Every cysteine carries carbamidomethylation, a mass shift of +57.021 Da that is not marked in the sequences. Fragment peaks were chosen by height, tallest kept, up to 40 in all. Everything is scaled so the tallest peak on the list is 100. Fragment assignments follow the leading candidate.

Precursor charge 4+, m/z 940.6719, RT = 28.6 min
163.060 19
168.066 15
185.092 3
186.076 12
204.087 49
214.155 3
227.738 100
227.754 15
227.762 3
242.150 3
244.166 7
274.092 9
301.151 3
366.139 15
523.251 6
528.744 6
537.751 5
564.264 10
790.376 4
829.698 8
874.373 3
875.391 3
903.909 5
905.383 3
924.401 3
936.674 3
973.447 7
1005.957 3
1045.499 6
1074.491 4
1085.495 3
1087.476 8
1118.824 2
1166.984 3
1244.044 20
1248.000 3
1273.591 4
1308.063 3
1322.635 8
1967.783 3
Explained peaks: 244.166 is y2, 790.376 is y7, 1045.499 is y10, 523.251 is y10 2+, 1087.476 is y21 2+, 1244.044 is y24 2+, 829.698 is y24 3+, 1308.063 is y25 2+, 242.150 is b2, 874.373 is b8, 973.447 is b9, 1074.491 is b10, 1273.591 is b12, 214.155 is a2, 301.151 is int. TAQ
Proposed peptides:
#1 QLSTEAEDVTAQPDTPDSTDKDSPGEPSAESQAMPK	fairly high
Modified residues: none
Elemental formula: C153H243N41O67S
Cleavages seen: 10 of 35
Precursor neutral mass: 3758.658 Da

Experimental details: Enzymatic digestion was performed using trypsin. Spectra were acquired by HCD fragmentation.